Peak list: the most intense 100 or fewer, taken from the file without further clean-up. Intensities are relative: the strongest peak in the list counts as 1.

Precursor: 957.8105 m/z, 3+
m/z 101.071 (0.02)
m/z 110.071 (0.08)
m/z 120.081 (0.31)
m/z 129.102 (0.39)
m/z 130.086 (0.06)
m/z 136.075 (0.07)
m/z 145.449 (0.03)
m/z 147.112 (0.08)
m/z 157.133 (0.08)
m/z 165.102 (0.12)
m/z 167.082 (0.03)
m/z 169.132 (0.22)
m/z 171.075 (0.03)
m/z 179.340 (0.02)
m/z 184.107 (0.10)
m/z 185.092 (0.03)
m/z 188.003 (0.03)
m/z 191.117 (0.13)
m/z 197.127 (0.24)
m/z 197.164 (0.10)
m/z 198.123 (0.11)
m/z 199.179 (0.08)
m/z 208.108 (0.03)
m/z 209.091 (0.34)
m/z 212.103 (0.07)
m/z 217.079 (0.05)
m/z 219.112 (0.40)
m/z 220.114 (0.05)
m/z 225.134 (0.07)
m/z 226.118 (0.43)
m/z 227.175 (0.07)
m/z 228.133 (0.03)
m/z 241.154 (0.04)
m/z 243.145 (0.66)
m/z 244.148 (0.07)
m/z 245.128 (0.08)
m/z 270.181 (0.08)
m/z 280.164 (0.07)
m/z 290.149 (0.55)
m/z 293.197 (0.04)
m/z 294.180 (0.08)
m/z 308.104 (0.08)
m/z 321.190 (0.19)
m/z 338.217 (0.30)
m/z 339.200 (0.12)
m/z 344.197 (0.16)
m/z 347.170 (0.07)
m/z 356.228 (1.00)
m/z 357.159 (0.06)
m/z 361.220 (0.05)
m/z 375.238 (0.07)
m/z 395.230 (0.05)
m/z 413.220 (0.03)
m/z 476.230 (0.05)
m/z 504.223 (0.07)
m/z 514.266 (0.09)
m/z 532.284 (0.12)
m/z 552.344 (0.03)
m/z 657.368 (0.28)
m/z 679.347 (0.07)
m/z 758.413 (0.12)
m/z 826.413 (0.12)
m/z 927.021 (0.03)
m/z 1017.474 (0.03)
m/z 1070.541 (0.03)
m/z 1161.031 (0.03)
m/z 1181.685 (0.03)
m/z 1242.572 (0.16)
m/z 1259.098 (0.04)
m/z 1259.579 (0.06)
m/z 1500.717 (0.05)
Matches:
1. NKIPVFC[+57.0215]PSLTDGSIGDMLFFHTFK	0.90
Modified residues: carbamidomethylation on C7 | Calculated mass: 2870.4135 Da | Precursor error: -1.3 ppm | Backbone bonds with an ion: 11 of 24 | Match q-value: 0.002 | Order not shown by the fragments: N1-K2, P4-V5, F6-I15, G16-D17, M18-L19
Peak identities: imm(H) = 110.071, imm(F) = 120.081, y1-H2O = 129.102, y1-NH3 = 130.086, y1 = 147.112, b2-H2O = 225.134, b2-NH3 = 226.118, b2 = 243.145, b2 isotope = 244.148, y2 = 294.180, b3-H2O = 338.217, b3-NH3 = 339.200, internal-PVF = 344.197, b3 = 356.228, y3 = 395.230, internal-PVFC[+57.0215] = 504.223, y4-H2O = 514.266, y4 = 532.284, b5 = 552.344, y5 = 679.347, y6 = 826.413, y8 = 1070.541, y10 = 1242.572

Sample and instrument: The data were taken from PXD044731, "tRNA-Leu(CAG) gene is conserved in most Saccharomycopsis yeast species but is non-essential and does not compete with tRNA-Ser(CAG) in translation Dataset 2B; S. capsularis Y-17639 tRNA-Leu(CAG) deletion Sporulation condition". Organism of origin: Saccharomycopsis capsularis. Protease for the digest: trypsin. Data were collected on Q Exactive. Processing: isotope clusters collapsed and converted to charge 1; other peaks left as measured.